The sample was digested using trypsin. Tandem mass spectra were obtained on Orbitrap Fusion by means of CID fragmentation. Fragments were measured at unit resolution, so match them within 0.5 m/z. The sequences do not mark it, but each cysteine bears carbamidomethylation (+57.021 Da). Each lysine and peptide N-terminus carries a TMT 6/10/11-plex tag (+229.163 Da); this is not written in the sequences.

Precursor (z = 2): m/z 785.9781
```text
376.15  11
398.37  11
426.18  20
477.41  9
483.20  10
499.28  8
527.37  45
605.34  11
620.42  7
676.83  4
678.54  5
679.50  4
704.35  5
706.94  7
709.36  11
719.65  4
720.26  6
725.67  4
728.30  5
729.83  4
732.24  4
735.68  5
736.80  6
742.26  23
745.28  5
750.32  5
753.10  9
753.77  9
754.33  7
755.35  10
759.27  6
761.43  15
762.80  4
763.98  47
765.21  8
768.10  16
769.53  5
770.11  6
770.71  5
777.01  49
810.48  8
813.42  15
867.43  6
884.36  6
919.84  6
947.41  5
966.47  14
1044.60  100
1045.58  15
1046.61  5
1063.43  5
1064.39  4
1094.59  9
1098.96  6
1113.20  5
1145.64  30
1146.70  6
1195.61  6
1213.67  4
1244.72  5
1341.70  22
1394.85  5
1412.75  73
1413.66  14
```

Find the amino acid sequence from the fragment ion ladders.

The neutral mass is 1569.942 Da for the 2+ precursor at m/z 785.9781.

Take water plus a proton (19.018) as the start and read the y series from the C-terminus:
y1 376.15: +357.13 = K(+229.16)
y2 477.41: +101.26 = T
y3 605.34: +127.93 = Q
y4 704.35: +99.01 = V
y5 761.43: +57.08 = G
y7 1044.60: +283.17 = tentatively P + W, order unknown
y8 1145.64: +101.04 = T
y9 1244.72: +99.08 = V
Gap between the last y ion and the whole peptide (MH+): 326.23 = P with the terminal +229.16

Here is the b series, read from the N-terminus and starting from a proton (1.007):
b2 426.18: +425.17 = tentatively P + V, after taking off the terminal +229.16, order unknown
b3 527.37: +101.19 = T
b5 810.48: +283.11 = tentatively P + W, order unknown
b6 867.43: +56.95 = G
b7 966.47: +99.04 = V
b8 1094.59: +128.12 = Q
b9 1195.61: +101.02 = T
Delta mass, final b ion to full peptide (MH+ minus water): 357.33 = K(+229.16)

From these steps alone: PVT[283.11]GVQTK.

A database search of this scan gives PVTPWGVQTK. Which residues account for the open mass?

283.11 = PW (calculated 283.132)
Total: 1569.928 Da calculated, 1569.942 Da from the precursor.

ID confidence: almost certain, 99%
Fragment ions:
1044.60: y7
777.01: precursor-H2O 2+
527.37: b3
1145.64: y8
426.18: b2
1045.58: y7 M+1
761.43: y5
966.47: b7
376.15: y1
605.34: y3
398.37: a2
1094.59: b8
477.41: y2
810.48: b5
499.28: a3
1146.70: y8 M+1
867.43: b6
1195.61: b9
704.35: y4
1244.72: y9